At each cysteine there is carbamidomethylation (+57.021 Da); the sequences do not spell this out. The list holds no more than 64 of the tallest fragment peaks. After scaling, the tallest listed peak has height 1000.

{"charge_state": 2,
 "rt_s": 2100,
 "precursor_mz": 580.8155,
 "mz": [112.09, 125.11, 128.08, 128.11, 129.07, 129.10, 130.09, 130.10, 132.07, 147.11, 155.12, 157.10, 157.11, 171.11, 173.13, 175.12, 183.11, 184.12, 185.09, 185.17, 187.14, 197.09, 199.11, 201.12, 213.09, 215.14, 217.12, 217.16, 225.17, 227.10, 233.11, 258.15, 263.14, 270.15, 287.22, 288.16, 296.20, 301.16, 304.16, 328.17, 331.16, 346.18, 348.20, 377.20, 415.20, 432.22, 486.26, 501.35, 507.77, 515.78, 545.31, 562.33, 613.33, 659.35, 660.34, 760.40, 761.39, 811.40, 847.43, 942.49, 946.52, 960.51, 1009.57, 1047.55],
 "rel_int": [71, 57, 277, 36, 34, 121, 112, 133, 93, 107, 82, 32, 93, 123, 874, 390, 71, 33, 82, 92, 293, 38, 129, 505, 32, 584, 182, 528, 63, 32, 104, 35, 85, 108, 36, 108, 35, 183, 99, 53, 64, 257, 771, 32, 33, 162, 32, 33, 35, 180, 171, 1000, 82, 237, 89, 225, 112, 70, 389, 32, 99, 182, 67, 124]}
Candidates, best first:
1. LSLSTNLQER | 0.99
Mods: none; Error: -2.8 ppm; Matched intensity: 37%; Protein: Interferon alpha-1/13 (IFNA1, P01562); Species: Homo sapiens; Residues the ladder does not order: none
Fragment annotation: {"175.12": "y1", "304.16": "y2", "432.22": "y3", "545.31": "y4", "659.35": "y5", "760.40": "y6", "847.43": "y7", "960.51": "y8", "1047.55": "y9", "201.12": "b2", "157.11": "y1-H2O", "415.20": "y3-NH3", "183.11": "b2-H2O", "296.20": "b3-H2O", "173.13": "a2", "270.15": "internal SLS-H2O", "288.16": "internal SLS", "112.09": "immonium R-NH3"}

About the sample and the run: Material from Homo sapiens was analysed. Fragmentation by HCD.